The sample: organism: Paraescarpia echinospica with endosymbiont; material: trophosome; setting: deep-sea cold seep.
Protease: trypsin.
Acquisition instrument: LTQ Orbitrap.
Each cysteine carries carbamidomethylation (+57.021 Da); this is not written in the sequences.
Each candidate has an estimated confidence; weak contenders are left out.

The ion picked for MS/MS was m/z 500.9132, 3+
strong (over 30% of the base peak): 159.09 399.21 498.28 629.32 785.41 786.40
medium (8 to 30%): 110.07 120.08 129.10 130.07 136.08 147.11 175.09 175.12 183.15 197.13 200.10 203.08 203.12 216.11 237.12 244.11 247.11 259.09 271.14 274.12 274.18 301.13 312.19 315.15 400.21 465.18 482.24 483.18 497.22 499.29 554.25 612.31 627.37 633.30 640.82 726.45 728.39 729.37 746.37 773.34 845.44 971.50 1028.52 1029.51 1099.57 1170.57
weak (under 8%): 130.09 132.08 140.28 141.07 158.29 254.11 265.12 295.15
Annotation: imm(H) 110.07, imm(W) 159.09, a2+ 175.09, y1+ 175.12, int. AQ 200.10, b2+ 203.08, int. GW-CO 216.11, int. GW 244.11, int. AQA 271.14, y2-NH3+ 295.15, y3+ 399.21, y4+ 498.28, y5+ 629.32, y12-H2O++ 640.82, y6+ 728.39, b8+ 773.34, y7+ 785.41, y8+ 971.50, y9+ 1028.52, y10+ 1099.57, y11+ 1170.57
Ranked matches:
#1 MAQAAGWGVMVSHR, probability 0.99
Modified residues: none | Elemental formula: C64H101N21O17S2 | Mass error: +3.5 ppm | Share of listed intensity explained: 54% | Backbone bonds with an ion: 11 of 13 | Observed mass: 1499.718 Da